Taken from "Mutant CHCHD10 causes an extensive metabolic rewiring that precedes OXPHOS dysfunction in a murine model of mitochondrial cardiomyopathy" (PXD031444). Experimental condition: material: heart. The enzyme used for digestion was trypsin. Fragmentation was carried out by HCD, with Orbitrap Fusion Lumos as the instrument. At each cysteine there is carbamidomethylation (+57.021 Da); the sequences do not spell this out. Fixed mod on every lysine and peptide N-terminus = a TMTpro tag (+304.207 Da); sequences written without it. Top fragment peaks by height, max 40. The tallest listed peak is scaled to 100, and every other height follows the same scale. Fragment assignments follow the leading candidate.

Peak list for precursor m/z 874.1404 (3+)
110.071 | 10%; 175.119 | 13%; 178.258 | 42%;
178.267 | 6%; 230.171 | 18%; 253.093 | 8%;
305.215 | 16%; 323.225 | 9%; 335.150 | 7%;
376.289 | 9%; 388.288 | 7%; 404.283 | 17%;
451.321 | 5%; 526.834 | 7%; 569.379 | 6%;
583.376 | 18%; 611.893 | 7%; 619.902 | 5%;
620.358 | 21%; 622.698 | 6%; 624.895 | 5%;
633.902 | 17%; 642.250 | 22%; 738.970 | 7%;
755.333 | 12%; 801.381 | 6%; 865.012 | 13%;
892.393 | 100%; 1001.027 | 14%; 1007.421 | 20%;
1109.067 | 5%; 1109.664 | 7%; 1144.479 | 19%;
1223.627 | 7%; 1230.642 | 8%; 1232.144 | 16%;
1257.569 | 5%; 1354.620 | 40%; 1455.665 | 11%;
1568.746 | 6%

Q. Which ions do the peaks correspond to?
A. y_1+ +R = 175.119; y_2+ +C = 335.150; y_4+ +FC = 642.250; y_5+ +I = 755.333; y_6+ +H = 892.393; y_7+ +D = 1007.421; y_8+ +H = 1144.479; y_9+ +I = 1257.569; y_10+ +P = 1354.620; y_11+ +T = 1455.665; y_12+ +L = 1568.746; y_13++ +K = 1001.027; y_15++ +TD = 1109.067; b_1+ +V = 404.283; b_3+ +TD = 620.358; b_4++ +K = 526.834; b_5++ +L = 583.376; b_6++ +T = 633.902; b_8++ +PI = 738.970; b_10++ +HD = 865.012; b_6-H2O++ = 624.895; a_1+ = 376.289; HD internal = 253.093; H immonium = 110.071; tag ion = 305.215

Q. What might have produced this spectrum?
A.
1. VTDKLTPIHDHIFCCR (confidence 99%)

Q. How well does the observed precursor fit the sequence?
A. The error is +3.2 ppm relative to the theoretical m/z of 874.1376.